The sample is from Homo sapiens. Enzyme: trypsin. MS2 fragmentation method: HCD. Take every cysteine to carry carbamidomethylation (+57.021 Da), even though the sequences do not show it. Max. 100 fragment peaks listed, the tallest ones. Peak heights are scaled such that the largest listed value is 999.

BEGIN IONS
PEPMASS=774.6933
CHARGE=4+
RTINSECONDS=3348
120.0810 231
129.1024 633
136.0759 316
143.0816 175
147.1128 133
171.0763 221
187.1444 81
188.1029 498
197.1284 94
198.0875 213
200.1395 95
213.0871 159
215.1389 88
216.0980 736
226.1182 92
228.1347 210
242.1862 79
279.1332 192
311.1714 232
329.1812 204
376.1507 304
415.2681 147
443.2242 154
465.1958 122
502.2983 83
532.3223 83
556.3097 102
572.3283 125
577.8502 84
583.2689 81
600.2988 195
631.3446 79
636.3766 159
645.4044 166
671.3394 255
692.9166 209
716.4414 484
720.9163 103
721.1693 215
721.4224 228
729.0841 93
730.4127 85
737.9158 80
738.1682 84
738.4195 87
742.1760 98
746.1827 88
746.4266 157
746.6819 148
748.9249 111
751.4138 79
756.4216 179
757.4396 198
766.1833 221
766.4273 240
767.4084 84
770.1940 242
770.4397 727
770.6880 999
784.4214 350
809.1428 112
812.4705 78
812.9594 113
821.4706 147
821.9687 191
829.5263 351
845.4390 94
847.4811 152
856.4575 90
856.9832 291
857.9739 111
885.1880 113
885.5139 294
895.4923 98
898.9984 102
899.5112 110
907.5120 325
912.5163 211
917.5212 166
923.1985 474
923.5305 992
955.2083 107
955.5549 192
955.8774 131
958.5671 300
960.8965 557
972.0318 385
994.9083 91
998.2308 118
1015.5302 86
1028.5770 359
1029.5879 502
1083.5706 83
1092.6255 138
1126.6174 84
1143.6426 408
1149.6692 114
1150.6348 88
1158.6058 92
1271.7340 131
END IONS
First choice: NTLNIDKLKIETAQELKNAEIALRTQK
Confidence: 0.99
Modifications: none | Elemental formula: C134H235N39O44 | Precursor error: +2.9 ppm | Bonds covered: 22 of 26 | Protein match: Nucleoporin p58/p45 (NUP58, Q9BVL2) | Residues: 304-330 | Species: Homo sapiens | Measured neutral mass: 3094.744 Da | Order not fixed by the main ion series: K7-L8, N18-A19, R24-Q26
Labelled peaks: y1-18 129.1024 | y1 147.1128 | int. TL-28 187.1444 | a2 188.1029 | int. TL-18 197.1284 | b2-18 198.0875 | int. LN-28 200.1395 | int. TL 215.1389 | b2 216.0980 | int. LN 228.1347 | int. KL 242.1862 | b3-18 311.1714 | b3 329.1812 | y7^2+ 415.2681 | b4 443.2242 | y4 532.3223 | b5 556.3097 | y10^2+ 572.3283 | y11^2+ 636.3766 | y5 645.4044 | b6 671.3394 | y12^2+ 692.9166 | y6 716.4414 | y25^4+ 720.9163 | y25^4+ M+1 721.1693 | y25^4+ M+2 721.4224 | y26^4+ 746.1827 | y26^4+ M+1 746.4266 | y26^4+ M+2 746.6819 | y13-17^2+ 748.9249 | b20^3+ 756.4216 | y13^2+ 757.4396 | prec-18^4+ 770.1940 | prec-17^4+ 770.4397 | prec-17^4+ M+1 770.6880 | y21^3+ 809.1428 | y14-18^2+ 812.4705 | y14-17^2+ 812.9594 | y14^2+ 821.4706 | y14^2+ M+1 821.9687 | y7 829.5263 | y22^3+ 847.4811 | b15^2+ 856.4575 | y15^2+ 856.9832 | y23^3+ 885.1880 | b8-17 895.4923 | y16-17^2+ 898.9984 | y16^2+ 907.5120 | b8 912.5163 | y24^3+ 923.1985 | y24^3+ M+1 923.5305 | y8 958.5671 | y25^3+ 960.8965 | y17^2+ 972.0318 | y18^2+ 1028.5770 | y19^2+ 1092.6255 | y10-17 1126.6174 | y10 1143.6426 | y11 1271.7340